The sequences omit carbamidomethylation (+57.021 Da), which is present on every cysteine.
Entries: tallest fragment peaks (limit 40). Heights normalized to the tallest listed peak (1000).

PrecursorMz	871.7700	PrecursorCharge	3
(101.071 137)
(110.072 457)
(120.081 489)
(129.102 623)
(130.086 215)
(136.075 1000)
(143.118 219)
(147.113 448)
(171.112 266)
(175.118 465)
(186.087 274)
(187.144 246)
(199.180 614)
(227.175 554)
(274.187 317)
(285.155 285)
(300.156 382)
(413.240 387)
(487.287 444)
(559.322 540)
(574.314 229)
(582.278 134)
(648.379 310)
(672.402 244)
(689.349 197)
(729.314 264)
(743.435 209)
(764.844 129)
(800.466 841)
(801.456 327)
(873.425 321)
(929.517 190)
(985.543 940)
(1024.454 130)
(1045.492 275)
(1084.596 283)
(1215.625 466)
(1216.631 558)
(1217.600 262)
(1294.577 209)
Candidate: VGQILHPEECMYAVGQGALGVEVR via the M+1 peak - 0.90
Modifications: only the fixed ones; Molecular formula: C113H182N32O35S2; Explained intensity: 61%; Protein: Porphobilinogen deaminase (HMBS, P08397); Residues the ladder does not order: V1-Q3, I4-H6, P7-C10, Y12-A13, G15-Q16, G20-E22
Ions assigned:
y1: 175.118
y2: 274.187
y5: 559.322
y6: 672.402
y7: 743.435
y8: 800.466
y10: 985.543
y11: 1084.596
b3: 285.155
b6: 648.379
b10²⁺: 582.278
b11: 1294.577
b13²⁺: 764.844
a2: 129.102
internal AV-CO: 143.118
internal AV: 171.112
internal GQ: 186.087
internal IL-CO: 199.180
internal IL: 227.175
imm(Q): 101.071
imm(H): 110.072
imm(Y): 136.075

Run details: Sample: Homo sapiens. Conditions of this sample: strain: primary erythroid progenitor (CFU-E) cells; material: whole cell lysate; clinical group: healthy donor; treatment: unstimulated, growth factor deprived; method: label-free LC-MS/MS, Q Exactive. The proteins had been digested by trypsin. Acquired with HCD fragmentation.